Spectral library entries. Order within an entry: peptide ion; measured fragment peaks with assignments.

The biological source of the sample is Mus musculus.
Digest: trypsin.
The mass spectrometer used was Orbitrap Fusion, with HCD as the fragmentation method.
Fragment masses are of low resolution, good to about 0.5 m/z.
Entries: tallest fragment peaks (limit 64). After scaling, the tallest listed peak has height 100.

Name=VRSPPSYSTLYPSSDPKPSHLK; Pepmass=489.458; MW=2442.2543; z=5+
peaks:
129.3 = 15
136.2 = 100 "imm(Y)"
137.1 = 9
147.2 = 5 "y1+"
157.2 = 5
185.2 = 7
206.9 = 23
223.2 = 4
226.3 = 10
235.2 = 6
260.3 = 5 "y2+"
272.2 = 4
363.4 = 6
369.2 = 6
371.4 = 6
385.4 = 7
387.2 = 29
394.5 = 8 "b7++"
404.0 = 38 "y7++"
461.5 = 7 "y8++"
470.5 = 21
479.5 = 13
548.5 = 11 "y10++"
581.4 = 25 "y5+"
582.4 = 9 "y5+ isotope"
588.1 = 8 "y11-H2O++ or y11-NH3++"
597.0 = 76 "y11++"
598.0 = 15
606.4 = 7 "b6-H2O+"
616.4 = 5
624.3 = 11 "b6+"
625.3 = 4 "b6+ isotope"
660.4 = 4
678.5 = 10 "y12++"
709.4 = 2 "y6+"
727.3 = 3
744.4 = 9
745.4 = 4
787.4 = 6 "b7+"
788.4 = 4
806.5 = 17 "y7+"
807.5 = 8 "y7+ isotope"
808.5 = 2
815.4 = 6
856.4 = 4 "b8-H2O+"
857.4 = 2
933.4 = 3
957.4 = 14 "b9-H2O+"
958.4 = 8
959.4 = 3
975.4 = 9 "b9+"
976.4 = 6 "b9+ isotope"
1008.5 = 2 "y9+"
1046.5 = 2
1088.5 = 3 "b10+"
1089.5 = 2 "b10+ isotope"
1095.5 = 2 "y10+"
1096.5 = 2 "y10+ isotope"
1192.6 = 2 "y11+"
1193.6 = 1 "y11+ isotope"
//
Reliability: 0.99